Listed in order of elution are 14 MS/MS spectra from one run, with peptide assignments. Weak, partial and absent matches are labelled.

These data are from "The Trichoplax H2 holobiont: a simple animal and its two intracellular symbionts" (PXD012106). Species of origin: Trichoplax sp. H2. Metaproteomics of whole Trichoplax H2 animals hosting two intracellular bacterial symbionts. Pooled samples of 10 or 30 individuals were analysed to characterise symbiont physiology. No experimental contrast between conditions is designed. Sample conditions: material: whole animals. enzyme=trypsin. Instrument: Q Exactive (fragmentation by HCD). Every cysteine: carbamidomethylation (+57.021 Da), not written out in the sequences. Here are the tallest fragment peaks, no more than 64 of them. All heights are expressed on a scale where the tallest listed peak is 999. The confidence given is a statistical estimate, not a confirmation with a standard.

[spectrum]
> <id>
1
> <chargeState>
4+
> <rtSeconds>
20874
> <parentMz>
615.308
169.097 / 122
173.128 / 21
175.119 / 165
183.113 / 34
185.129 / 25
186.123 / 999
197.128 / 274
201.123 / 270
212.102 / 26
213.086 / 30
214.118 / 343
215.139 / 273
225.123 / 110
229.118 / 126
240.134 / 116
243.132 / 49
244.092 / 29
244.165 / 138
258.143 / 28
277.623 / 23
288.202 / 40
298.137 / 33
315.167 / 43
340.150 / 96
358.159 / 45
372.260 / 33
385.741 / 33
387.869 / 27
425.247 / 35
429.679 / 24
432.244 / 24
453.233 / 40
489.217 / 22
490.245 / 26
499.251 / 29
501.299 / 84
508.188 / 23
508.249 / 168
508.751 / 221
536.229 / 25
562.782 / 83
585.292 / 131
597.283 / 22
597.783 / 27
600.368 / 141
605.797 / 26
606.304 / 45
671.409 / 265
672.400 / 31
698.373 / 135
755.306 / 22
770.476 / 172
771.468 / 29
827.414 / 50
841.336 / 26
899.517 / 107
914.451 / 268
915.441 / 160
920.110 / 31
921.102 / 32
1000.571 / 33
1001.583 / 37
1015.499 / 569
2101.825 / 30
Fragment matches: 215.139 = a(2)+; 225.123 = b(2)-H2O+; 243.132 = b(2)+; 244.165 = y(2)+; 340.150 = b(3)-H2O+; 358.159 = b(3)+; 372.260 = y(3)+; 385.741 = y(7)++; 453.233 = b(4)-H2O+; 501.299 = y(4)+; 600.368 = y(5)+; 671.409 = y(6)+; 770.476 = y(7)+; 899.517 = y(8)+; 1000.571 = y(9)+; 1001.583 = y(9)+ iso1
ID: EIDLEAGKDN[+0.9840]QDQTEVAVEKPK isolated at M+1 35%; else EIDLEAGKDNQDQTEVAVEKPK isolated at M+2 35%; else EIDLEAGKDNQ[+0.9840]DQTEVAVEKPK isolated at M+1 10%; else EIDLEAGKDNQDQ[+0.9840]TEVAVEKPK isolated at M+1 10%

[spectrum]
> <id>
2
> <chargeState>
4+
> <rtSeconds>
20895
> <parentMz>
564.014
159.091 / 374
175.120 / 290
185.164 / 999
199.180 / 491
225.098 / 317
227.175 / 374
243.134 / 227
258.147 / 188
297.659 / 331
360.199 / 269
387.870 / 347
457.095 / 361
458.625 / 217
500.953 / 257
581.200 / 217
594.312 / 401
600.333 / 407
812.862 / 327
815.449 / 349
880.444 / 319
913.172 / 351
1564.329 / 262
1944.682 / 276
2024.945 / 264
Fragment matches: 159.091 = imm(W); 175.120 = y(1)+; 185.164 = a(2)+; 258.147 = internal-EK; 297.659 = y(5)++; 360.199 = y(3)+; 594.312 = y(5)+; 812.862 = y(14)++; 880.444 = y(8)+
ID: IVDNWEDNEKETANPHGQR isolated at M+1 90%
Monoisotopic mass: 2251.0254 Da | Explained intensity: 43% | Backbone bonds with an ion: 5 of 18 | Residues whose order the peaks leave open: I1-W5, E6-E11, T12-N14, P15-H16, G17-Q18

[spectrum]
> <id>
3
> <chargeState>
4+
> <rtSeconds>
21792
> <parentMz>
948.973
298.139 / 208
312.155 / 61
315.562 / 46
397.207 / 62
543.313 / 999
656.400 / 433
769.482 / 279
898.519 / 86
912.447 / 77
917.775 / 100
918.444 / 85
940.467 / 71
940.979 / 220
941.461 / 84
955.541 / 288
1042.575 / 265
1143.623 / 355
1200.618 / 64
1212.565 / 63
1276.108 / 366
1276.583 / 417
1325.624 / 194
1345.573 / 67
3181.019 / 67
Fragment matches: 298.139 = internal-PAE; 312.155 = b(3)-H2O+; 397.207 = internal-PAEV; 543.313 = y(5)+; 656.400 = y(6)+; 769.482 = y(7)+; 898.519 = y(8)+; 917.775 = b(25)+++; 940.467 = b(16)++; 955.541 = y(9)+; 1042.575 = y(10)+; 1143.623 = y(11)+; 1276.108 = b(23)++; 1325.624 = b(24)++
ID: VTEPVKEEPQQETVERPSN[+0.9840]GDAEVTSGELLPAEVK 85%
Monoisotopic mass: 3791.8589 Da | Explained intensity: 76% | Backbone bonds with an ion: 9 of 34 | Residues whose order the peaks leave open: V1-R16, P17-E23, P31-K35

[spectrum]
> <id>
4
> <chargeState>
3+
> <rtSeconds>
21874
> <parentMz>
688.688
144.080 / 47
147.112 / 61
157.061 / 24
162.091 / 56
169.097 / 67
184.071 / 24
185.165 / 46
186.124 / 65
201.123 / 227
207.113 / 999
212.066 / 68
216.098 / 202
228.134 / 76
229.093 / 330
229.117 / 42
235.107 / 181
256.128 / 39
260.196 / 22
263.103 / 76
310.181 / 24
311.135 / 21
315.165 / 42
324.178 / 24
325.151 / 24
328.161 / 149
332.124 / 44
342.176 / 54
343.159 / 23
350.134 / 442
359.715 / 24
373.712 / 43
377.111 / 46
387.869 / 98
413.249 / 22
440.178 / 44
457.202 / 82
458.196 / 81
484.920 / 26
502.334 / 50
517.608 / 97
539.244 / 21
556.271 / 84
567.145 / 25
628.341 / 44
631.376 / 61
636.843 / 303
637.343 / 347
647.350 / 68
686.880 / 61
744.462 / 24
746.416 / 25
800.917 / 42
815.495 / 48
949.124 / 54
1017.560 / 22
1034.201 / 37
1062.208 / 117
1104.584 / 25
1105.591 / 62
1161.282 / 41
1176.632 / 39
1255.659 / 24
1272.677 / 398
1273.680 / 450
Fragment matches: 147.112 = y(1)+; 169.097 = internal-PA; 201.123 = internal-DI-CO; 207.113 = a(2)+; 228.134 = internal-IN; 229.093 = internal-NN; 229.117 = internal-DI; 235.107 = b(2)+; 256.128 = internal-PAS; 260.196 = y(2)+; 263.103 = internal-FD; 328.161 = internal-NNV; 332.124 = b(3)-H2O+; 342.176 = internal-INN; 343.159 = internal-DIN; 350.134 = b(3)+; 457.202 = internal-DINN; 502.334 = y(4)+; 631.376 = y(5)+; 636.843 = y(12)++; 637.343 = y(12)++ iso1; 744.462 = y(6)+; 815.495 = y(7)+; 1017.560 = y(9)+; 1104.584 = y(10)+; 1105.591 = y(10)+ iso1; 1255.659 = y(12)-NH3+; 1272.677 = y(12)+; 1273.680 = y(12)+ iso1
ID: SFDINNVPASSDAIENKLK isolated at M+2 95%
Monoisotopic mass: 2061.0378 Da | Explained intensity: 72% | Backbone bonds with an ion: 11 of 18 | Residues whose order the peaks leave open: S1-F2, I4-V7, P8-A9, S11-D12, N16-K17

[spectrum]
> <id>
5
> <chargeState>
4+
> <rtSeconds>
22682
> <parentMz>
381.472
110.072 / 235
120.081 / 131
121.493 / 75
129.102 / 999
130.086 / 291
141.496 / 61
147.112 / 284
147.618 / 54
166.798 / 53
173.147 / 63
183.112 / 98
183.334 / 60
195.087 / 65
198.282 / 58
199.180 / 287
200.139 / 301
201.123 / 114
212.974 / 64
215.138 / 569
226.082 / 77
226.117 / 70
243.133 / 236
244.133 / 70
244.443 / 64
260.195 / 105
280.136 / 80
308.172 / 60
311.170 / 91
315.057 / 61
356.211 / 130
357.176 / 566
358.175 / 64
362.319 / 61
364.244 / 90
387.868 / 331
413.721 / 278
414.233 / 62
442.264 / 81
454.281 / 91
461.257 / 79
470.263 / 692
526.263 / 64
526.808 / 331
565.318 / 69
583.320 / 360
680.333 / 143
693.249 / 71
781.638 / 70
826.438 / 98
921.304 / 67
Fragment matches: 110.072 = imm(H); 129.102 = y(1)-H2O+; 130.086 = y(1)-NH3+; 147.112 = y(1)+; 195.087 = internal-GH; 215.138 = a(2)+; 243.133 = b(2)+; 260.195 = y(2)+; 308.172 = internal-GHI; 356.211 = y(6)++; 357.176 = b(3)+; 413.721 = y(7)++; 442.264 = a(4)+; 454.281 = y(4)+; 461.257 = y(8)-H2O++; 470.263 = b(4)+; 526.808 = y(9)++; 583.320 = y(5)+; 826.438 = y(7)+
ID: LENLLLDKEGHIK isolated at M+1 99%
Monoisotopic mass: 1520.8562 Da | Explained intensity: 65% | Backbone bonds with an ion: 9 of 12 | Residues whose order the peaks leave open: L1-E2, G10-H11

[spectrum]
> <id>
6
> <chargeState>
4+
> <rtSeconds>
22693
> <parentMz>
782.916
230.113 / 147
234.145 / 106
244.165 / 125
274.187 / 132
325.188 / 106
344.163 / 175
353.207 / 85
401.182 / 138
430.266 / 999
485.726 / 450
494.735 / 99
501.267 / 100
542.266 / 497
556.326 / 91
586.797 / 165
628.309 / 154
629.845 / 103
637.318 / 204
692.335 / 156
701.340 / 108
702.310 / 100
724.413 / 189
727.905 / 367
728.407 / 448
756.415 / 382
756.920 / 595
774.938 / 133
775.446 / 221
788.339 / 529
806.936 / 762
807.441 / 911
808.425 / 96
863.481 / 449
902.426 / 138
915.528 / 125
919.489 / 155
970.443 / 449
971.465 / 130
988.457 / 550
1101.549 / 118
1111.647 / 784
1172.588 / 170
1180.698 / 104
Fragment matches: 230.113 = internal-TQ; 234.145 = y(2)+; 325.188 = internal-PVQ; 344.163 = internal-PVM[+15.9949]; 401.182 = internal-GPVM[+15.9949]; 430.266 = y(4)+; 485.726 = b(10)-H2O++; 494.735 = b(10)++; 542.266 = b(11)-H2O++; 556.326 = y(10)++; 586.797 = b(12)++; 628.309 = b(13)-H2O++; 629.845 = y(11)++; 637.318 = b(13)++; 692.335 = b(14)-H2O++; 701.340 = b(14)++; 724.413 = y(14)-CH4SO++; 727.905 = y(13)++; 728.407 = y(13)++ iso1; 756.415 = y(14)++; 756.920 = y(14)++ iso1; 774.938 = y(15)-CH4SO++; 775.446 = y(15)-CH4SO++ iso1; 788.339 = b(8)+; 806.936 = y(15)++; 807.441 = y(15)++ iso1; 808.425 = b(16)++; 863.481 = y(16)++; 915.528 = y(8)+; 970.443 = b(10)-H2O+; 988.457 = b(10)+; 1101.549 = b(11)+; 1111.647 = y(10)+; 1172.588 = b(12)+
ID: KGDSEAAELSLATQLTGPVM[+15.9949]PVQQTKPVSK isolated at M+2 90%
Monoisotopic mass: 3125.6278 Da | Explained intensity: 91% | Backbone bonds with an ion: 14 of 29 | Residues whose order the peaks leave open: K1-E8, L9-S10, P18-V19, P21-V22, Q23-K26, P27-V28, S29-K30

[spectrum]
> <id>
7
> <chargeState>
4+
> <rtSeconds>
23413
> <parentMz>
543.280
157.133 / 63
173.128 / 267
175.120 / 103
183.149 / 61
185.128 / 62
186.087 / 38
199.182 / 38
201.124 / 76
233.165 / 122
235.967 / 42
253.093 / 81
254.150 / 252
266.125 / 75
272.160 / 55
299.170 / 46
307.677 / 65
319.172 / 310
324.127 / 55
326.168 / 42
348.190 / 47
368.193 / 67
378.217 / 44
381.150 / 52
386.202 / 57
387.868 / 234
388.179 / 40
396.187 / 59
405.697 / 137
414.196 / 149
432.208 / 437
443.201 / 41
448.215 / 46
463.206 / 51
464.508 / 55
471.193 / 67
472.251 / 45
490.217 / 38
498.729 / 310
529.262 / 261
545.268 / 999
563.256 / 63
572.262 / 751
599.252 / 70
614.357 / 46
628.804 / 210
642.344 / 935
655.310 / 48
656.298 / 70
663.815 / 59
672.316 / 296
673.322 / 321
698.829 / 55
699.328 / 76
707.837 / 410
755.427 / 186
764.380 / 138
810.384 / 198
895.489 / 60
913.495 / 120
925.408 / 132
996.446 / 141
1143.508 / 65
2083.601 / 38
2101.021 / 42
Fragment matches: 157.133 = internal-IA-CO; 173.128 = internal-SL-CO; 175.120 = y(1)+; 185.128 = internal-IA; 201.124 = internal-SL; 253.093 = internal-DH; 254.150 = internal-IAS-H2O; 266.125 = internal-HQ; 272.160 = internal-IAS; 299.170 = b(3)-H2O+; 319.172 = y(3)+; 324.127 = internal-ADH; 326.168 = internal-DPI; 348.190 = internal-SLF; 378.217 = b(7)++; 381.150 = internal-DHQ; 405.697 = y(7)++; 414.196 = b(4)-H2O+; 432.208 = b(4)+; 448.215 = y(4)+; 463.206 = y(8)++; 490.217 = y(9)-NH3++; 498.729 = y(9)++; 529.262 = b(5)+; 545.268 = y(5)+; 563.256 = y(10)-H2O++; 572.262 = y(10)++; 628.804 = y(11)++; 642.344 = b(6)+; 655.310 = y(6)-H2O+; 656.298 = y(6)-NH3+; 663.815 = y(12)-NH3++; 672.316 = y(12)++; 673.322 = y(6)+; 698.829 = y(13)-H2O++; 699.328 = y(13)-NH3++; 707.837 = y(13)++; 755.427 = b(7)+; 764.380 = y(14)++; 810.384 = y(7)+; 895.489 = b(9)-H2O+; 913.495 = b(9)+; 925.408 = y(8)+; 996.446 = y(9)+; 1143.508 = y(10)+
ID: KSTDPIIASLFADHQPEGSR isolated at M+1 99%
Monoisotopic mass: 2168.0862 Da | Explained intensity: 87% | Backbone bonds with an ion: 15 of 19 | Residues whose order the peaks leave open: K1-D4, G18-S19

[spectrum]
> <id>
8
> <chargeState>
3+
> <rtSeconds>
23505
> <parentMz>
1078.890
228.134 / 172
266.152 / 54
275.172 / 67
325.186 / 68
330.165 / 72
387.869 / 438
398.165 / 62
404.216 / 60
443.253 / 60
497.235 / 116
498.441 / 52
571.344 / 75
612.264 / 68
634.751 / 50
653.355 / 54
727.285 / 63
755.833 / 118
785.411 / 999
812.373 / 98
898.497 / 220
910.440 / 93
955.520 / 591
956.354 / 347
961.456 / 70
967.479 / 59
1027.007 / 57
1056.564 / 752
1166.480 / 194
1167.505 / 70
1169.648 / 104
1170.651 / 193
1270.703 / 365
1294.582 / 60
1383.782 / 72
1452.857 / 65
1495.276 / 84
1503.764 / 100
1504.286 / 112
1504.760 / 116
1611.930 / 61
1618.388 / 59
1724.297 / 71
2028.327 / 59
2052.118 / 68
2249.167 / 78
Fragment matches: 228.134 = b(2)+; 275.172 = y(3)+; 325.186 = b(3)+; 330.165 = internal-TDI; 398.165 = internal-PN[+0.9840]GGA; 404.216 = y(4)+; 443.253 = internal-TDII; 497.235 = b(5)+; 785.411 = y(8)+; 898.497 = y(9)+; 955.520 = y(10)+; 1056.564 = y(11)+; 1169.648 = y(12)+; 1170.651 = y(12)+ iso1; 1270.703 = y(13)+; 1383.782 = y(14)+; 1503.764 = y(30)++
ID: NLPN[+0.9840]GGAVDDNDPIKTDIITITGLPANVEGAK isolated at M+1 85%
Monoisotopic mass: 3232.6463 Da | Explained intensity: 59% | Backbone bonds with an ion: 12 of 31 | Residues whose order the peaks leave open: N1-L2, N4-G5, G6-I18, P25-V28, G30-K32

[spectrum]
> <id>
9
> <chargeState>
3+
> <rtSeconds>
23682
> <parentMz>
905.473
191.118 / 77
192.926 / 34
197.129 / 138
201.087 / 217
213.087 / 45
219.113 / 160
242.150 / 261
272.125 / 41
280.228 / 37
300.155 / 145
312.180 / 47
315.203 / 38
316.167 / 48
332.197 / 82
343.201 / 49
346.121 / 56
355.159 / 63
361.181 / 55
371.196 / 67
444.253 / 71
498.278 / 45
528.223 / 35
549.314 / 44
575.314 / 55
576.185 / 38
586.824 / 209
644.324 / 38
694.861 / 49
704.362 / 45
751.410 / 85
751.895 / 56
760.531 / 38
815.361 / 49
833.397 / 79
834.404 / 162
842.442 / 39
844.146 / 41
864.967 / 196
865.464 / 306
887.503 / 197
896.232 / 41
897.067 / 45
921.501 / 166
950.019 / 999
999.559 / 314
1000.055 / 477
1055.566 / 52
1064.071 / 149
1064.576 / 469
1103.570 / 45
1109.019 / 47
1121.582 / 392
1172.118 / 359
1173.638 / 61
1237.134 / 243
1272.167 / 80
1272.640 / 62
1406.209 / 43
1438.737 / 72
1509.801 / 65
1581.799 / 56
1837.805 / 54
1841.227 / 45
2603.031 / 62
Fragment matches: 191.118 = a(2)+; 219.113 = b(2)+; 315.203 = y(3)+; 332.197 = b(3)+; 1509.801 = y(16)+
ID: AFLADPSAFIVAAPVAAAGEAEEAKPAK isolated at M+2 30%

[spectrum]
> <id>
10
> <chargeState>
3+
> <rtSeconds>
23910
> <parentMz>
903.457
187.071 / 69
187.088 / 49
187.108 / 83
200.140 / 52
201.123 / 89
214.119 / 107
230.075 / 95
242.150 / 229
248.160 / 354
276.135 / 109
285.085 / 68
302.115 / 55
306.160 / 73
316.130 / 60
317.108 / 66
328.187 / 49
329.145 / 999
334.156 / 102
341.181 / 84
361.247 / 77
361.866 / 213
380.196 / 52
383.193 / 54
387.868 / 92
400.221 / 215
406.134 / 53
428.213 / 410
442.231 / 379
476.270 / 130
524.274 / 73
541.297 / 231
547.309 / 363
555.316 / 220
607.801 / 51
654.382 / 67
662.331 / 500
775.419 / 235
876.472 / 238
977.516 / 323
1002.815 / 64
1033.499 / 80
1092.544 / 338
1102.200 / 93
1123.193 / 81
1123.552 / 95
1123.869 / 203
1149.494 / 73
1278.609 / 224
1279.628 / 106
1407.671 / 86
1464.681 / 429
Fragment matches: 187.071 = internal-GE; 214.119 = b(2)+; 230.075 = internal-ND; 248.160 = y(2)+; 276.135 = internal-FQ; 302.115 = internal-WD; 316.130 = internal-EW; 328.187 = internal-DVI; 329.145 = b(3)+; 361.247 = y(3)+; 400.221 = a(4)+; 428.213 = b(4)+; 442.231 = internal-NDVI; 476.270 = y(4)+; 524.274 = b(5)-NH3+; 541.297 = b(5)+; 547.309 = y(5)+; 654.382 = b(6)+; 662.331 = y(6)+; 775.419 = y(7)+; 876.472 = y(8)+; 977.516 = y(9)+; 1092.544 = y(10)+; 1278.609 = y(11)+; 1407.671 = y(12)+; 1464.681 = y(13)+
ID: VNDVILGGTFQVGEWDTTLDADITK isolated at M+1 99%
Monoisotopic mass: 2706.3388 Da | Explained intensity: 72% | Backbone bonds with an ion: 17 of 24 | Residues whose order the peaks leave open: V1-N2, G7-V12, T24-K25

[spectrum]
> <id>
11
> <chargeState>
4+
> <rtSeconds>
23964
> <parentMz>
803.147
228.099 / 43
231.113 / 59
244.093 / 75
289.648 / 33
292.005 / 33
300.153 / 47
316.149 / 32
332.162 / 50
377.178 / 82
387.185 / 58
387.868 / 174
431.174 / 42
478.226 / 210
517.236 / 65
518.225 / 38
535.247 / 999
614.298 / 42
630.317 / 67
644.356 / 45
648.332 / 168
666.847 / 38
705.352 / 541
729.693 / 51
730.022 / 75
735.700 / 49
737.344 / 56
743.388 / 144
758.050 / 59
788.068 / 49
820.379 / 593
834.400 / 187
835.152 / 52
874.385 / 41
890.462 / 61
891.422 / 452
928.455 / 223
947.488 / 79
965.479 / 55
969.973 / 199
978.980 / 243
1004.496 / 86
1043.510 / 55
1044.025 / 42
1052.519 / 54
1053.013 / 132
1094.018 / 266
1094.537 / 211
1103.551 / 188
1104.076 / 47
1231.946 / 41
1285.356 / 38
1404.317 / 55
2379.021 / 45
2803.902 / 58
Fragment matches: 244.093 = internal-ADG; 300.153 = internal-DAL; 377.178 = y(3)+; 387.185 = internal-SDAL; 478.226 = y(4)+; 517.236 = y(5)-H2O+; 518.225 = y(5)-NH3+; 535.247 = y(5)+; 630.317 = b(6)+; 648.332 = y(6)+; 705.352 = y(7)+; 735.700 = b(20)+++; 743.388 = b(7)+; 820.379 = y(8)+; 874.385 = y(9)-NH3+; 890.462 = b(8)+; 891.422 = y(9)+; 928.455 = b(17)++; 969.973 = b(18)-H2O++; 978.980 = b(18)++; 1004.496 = y(10)+; 1043.510 = b(19)-H2O++; 1052.519 = b(19)++; 1053.013 = y(20)++; 1094.537 = b(20)-NH3++
ID: LDKSDALFVDVIHTDADTFTLADGLGTSDR isolated at M+1 99%
Monoisotopic mass: 3207.5572 Da | Explained intensity: 71% | Backbone bonds with an ion: 15 of 29 | Residues whose order the peaks leave open: L1-A6, V9-D10, V11-D17, S28-R30

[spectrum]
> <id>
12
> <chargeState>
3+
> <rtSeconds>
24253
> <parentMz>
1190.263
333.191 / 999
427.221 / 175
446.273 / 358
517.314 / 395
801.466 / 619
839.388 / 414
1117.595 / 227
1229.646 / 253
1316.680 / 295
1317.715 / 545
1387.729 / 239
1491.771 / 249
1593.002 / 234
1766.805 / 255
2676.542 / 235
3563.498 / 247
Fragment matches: 333.191 = y(2)+; 427.221 = internal-PITD; 446.273 = y(3)+; 517.314 = y(4)+; 801.466 = y(7)+; 839.388 = b(8)+; 1229.646 = y(11)+; 1316.680 = y(12)+; 1387.729 = y(13)+; 1491.771 = b(14)+
ID: ETLSGHDVPITDLISGESDTLASADELGNIAIWK isolated at M+1 90%
Monoisotopic mass: 3566.7628 Da | Explained intensity: 70% | Backbone bonds with an ion: 9 of 33 | Residues whose order the peaks leave open: E1-V8, P9-I14, S15-L21, A24-L27, G28-I30, W33-K34

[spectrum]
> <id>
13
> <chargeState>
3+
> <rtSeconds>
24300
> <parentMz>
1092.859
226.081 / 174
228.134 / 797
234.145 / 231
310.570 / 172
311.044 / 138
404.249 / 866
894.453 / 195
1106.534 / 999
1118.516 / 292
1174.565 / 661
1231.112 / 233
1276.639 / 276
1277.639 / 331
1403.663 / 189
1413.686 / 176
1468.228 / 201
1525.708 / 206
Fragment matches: 228.134 = b(2)+; 234.145 = y(2)+; 404.249 = y(4)+; 894.453 = y(8)+; 1106.534 = y(10)+; 1174.565 = y(21)++; 1231.112 = y(22)++; 1276.639 = y(12)+; 1277.639 = y(12)+ iso1; 1413.686 = y(13)+
ID: NLNEENTILEFSTEDLHGLPDDFLDGLSK isolated at M+1 85%
Monoisotopic mass: 3274.5517 Da | Explained intensity: 78% | Backbone bonds with an ion: 9 of 28 | Residues whose order the peaks leave open: N1-L2, N3-T7, L9-L16, G18-L19, P20-D21, D22-D25, G26-L27, S28-K29

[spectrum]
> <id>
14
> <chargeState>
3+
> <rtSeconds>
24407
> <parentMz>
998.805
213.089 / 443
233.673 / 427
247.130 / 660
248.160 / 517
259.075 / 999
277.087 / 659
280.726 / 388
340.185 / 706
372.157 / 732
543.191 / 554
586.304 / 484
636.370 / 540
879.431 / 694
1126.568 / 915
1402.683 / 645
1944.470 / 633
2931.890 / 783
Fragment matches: 248.160 = y(2)+; 259.075 = b(2)-H2O+; 277.087 = b(2)+; 372.157 = b(3)-H2O+; 636.370 = y(5)+; 1126.568 = y(9)+; 1402.683 = y(11)+
ID: EM[+15.9949]IESIDKDENGTIEFDEFVQLFTK isolated at M+1 60%